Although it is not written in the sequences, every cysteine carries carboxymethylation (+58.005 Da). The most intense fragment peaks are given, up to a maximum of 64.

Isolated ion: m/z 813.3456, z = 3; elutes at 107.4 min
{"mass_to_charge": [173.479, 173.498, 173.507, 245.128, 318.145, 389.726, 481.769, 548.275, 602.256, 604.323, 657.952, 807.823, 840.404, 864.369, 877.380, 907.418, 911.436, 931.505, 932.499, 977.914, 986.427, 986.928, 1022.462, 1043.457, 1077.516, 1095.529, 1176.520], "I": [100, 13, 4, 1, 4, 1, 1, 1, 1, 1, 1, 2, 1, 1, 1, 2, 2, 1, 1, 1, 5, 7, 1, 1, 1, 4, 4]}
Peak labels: 986.928 [y16^2+ isotope] | 986.427 [y16^2+] | 1176.520 [y10] | 318.145 [b3-H2O] | 807.823 [y13^2+] | 907.418 [y7] | 864.369 [y14^2+] | 245.128 [y2-NH3] | 977.914 [y16-NH3^2+]
Hits:
  FSTMPFLYCNPGDICHYASR - 0.90
Modifications: only the fixed ones
Formula: C108H152N26O33S3
Precursor error: -1.1 ppm
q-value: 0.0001
Observed mass: 2437.015 Da

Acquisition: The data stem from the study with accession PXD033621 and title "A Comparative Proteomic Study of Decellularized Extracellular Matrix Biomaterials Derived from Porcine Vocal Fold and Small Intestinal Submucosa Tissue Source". This sample is of Sus scrofa origin. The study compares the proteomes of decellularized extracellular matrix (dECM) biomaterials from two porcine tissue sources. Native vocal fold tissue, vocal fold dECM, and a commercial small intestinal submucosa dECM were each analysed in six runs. The sample: material: vocal fold; treatment: native (not decellularized). Cleavage enzyme: trypsin. The data come from Orbitrap Fusion.